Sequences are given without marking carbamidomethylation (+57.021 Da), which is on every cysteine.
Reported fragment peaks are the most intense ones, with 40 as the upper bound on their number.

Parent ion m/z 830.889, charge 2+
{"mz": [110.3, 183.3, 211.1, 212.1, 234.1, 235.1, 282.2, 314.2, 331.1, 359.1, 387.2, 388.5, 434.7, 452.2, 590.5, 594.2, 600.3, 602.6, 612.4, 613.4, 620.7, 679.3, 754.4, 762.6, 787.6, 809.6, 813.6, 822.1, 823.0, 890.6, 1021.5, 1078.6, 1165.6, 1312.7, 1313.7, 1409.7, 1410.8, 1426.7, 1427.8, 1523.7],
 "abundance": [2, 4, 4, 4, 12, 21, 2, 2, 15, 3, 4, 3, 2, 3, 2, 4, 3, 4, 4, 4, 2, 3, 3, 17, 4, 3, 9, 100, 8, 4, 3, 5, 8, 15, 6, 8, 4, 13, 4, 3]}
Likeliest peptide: HPNFSGMQMNQLTR, secure, 99%
PTMs: none
Molecular formula: C69H109N23O21S2
Calculated mass: 1659.7610 Da
Explained intensity: 73%
Precursor neutral mass: 1659.763 Da
Order not shown by the fragments: Q8-R14
Identified fragments:
890.6 → y7
1021.5 → y8
1078.6 → y9
1165.6 → y10
1312.7 → y11
1426.7 → y12
1523.7 → y13
235.1 → b2
613.4 → y5-H2O
1409.7 → y12-NH3
331.1 → b3-H2O
754.4 → b7-NH3
612.4 → a6
762.6 → y6 or y13++
822.1 → p-H2O++
1313.7 → y11 isotope
1410.8 → y12-NH3 isotope
1427.8 → y12 isotope

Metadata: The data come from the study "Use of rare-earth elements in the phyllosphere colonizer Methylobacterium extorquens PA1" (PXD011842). The sample was prepared from Methylorubrum extorquens PA1. Sample conditions: strain: PA1; material: bacterial cells. Digestion: trypsin. The peptide ions were fragmented by HCD; the mass spectrometer was Orbitrap Fusion. Fragment m/z values are accurate only to about 0.5.